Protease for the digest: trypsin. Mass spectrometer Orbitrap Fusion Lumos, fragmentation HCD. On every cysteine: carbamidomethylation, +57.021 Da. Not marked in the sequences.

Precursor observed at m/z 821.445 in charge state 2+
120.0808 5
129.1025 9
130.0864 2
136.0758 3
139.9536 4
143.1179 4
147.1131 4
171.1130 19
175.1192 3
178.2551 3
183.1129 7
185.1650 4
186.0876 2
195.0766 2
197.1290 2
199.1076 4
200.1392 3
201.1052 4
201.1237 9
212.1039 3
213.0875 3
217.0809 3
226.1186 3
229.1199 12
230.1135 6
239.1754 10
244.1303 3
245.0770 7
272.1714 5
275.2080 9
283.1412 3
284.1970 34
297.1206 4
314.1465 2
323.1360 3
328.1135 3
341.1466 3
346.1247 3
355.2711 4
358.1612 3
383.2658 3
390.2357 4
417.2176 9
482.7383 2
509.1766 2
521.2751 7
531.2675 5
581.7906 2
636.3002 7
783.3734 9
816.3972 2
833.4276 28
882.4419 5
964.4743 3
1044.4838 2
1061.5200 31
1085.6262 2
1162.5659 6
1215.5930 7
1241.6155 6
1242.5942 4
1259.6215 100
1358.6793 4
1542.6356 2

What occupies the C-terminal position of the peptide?
Arginine [R].

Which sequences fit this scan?
1. VAIVPTPMPNAFATGR [very high, 99%]

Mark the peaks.
y12: 1259.62
b3: 284.20
y10: 1061.52
y8: 833.43
b2: 171.11
y8++: 417.22
y11: 1162.57
int. ATG: 230.11
y12-H2O: 1241.62
y10++: 531.27
immonium F: 120.08
y12-NH3: 1242.59
y13: 1358.68
int. PT: 199.11
a2: 143.12
a4: 355.27
y1: 175.12
y9: 964.47
b4: 383.27
int. PN: 212.10
int. PNA: 283.14
y8-NH3: 816.40
y11++: 581.79
y9++: 482.74
int. NA: 186.09
int. VP: 197.13